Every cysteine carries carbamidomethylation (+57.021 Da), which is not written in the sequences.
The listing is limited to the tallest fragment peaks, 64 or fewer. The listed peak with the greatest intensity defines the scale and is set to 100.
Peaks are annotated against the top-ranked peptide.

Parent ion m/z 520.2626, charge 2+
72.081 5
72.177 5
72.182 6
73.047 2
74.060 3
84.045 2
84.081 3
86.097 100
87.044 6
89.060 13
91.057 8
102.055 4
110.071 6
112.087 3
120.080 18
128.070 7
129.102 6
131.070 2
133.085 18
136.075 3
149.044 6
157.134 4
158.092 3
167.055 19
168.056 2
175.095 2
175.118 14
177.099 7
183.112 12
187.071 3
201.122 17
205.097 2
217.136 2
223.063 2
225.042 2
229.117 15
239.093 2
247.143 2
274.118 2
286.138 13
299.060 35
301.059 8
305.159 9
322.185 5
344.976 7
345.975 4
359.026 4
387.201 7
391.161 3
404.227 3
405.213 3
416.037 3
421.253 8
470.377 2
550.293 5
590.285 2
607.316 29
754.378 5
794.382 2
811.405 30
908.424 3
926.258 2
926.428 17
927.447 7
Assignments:
175.12  y1 +R
322.19  y2 +F
421.25  y3 +V
550.29  y4 +E
607.32  y5 +G
754.38  y6 +F
811.41  y7 +G
926.43  y8 +D
229.12  b2 +LD
286.14  b3 +G
158.09  y1-NH3
305.16  y2-NH3
404.23  y3-NH3
590.29  y5-NH3
794.38  y7-NH3
908.42  y8-H2O
201.12  a2
177.10  GF-CO internal
187.07  GE internal
205.10  GF internal
247.14  VF internal
391.16  GFGE internal
72.08  imm V
84.05  imm E-H2O
86.10  imm L/I
102.06  imm E
112.09  imm R-NH3
120.08  imm F
Call: LDGFGEVFR
Posterior probability: 99%
Calculated mass: 1038.5134 Da
Error: -2.7 ppm
Bonds covered: 8 of 8
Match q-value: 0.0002
From protein: Molybdenum cofactor biosynthesis protein B (moaB, A0A0K2GB33)
Species: Nitrospira moscoviensis
Precursor neutral mass: 1038.511 Da

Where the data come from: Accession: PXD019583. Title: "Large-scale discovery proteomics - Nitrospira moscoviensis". The biological material was derived from Nitrospira moscoviensis. The sample: run type: fraction series; strain: M-1; genome: NZ_CP011801.1; material: cells; medium: NOB mineral salts medium with nitrite; setting: membrane bioreactor, steady state; extract: soluble protein fraction, high pH reversed-phase fractionated; fraction: high pH fraction 5. Proteolysis: trypsin. Source instrument: Q Exactive.